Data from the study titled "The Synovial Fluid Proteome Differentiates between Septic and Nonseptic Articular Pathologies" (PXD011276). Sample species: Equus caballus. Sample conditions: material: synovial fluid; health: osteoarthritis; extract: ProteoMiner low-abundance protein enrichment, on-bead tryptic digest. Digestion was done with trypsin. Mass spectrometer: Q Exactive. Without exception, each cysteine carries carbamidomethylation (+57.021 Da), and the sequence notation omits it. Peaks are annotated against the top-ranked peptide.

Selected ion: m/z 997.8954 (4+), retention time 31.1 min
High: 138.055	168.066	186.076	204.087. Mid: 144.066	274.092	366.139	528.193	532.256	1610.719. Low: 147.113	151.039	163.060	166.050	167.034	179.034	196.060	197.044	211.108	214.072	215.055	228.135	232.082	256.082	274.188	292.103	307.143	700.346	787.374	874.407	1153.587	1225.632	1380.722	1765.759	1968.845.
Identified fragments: 147.113 (y1); 307.143 (y2); 532.256 (y4); 700.346 (y6); 787.374 (y7); 874.407 (y8); 138.055 (oxonium HexNAc fragment); 144.066 (oxonium HexNAc fragment); 168.066 (oxonium HexNAc-2H2O); 186.076 (oxonium HexNAc-H2O); 204.087 (oxonium HexNAc); 366.139 (oxonium HexHexNAc); 528.193 (oxonium Hex2HexNAc); 1765.759 (Y0); 1968.845 (Y1)
Best hit: LSCNSSGWSSPAPQCK, glycosylated (about 2223 Da of glycan, composition uncertain)
How sure: 0.90
Neutral mass: 3987.552 Da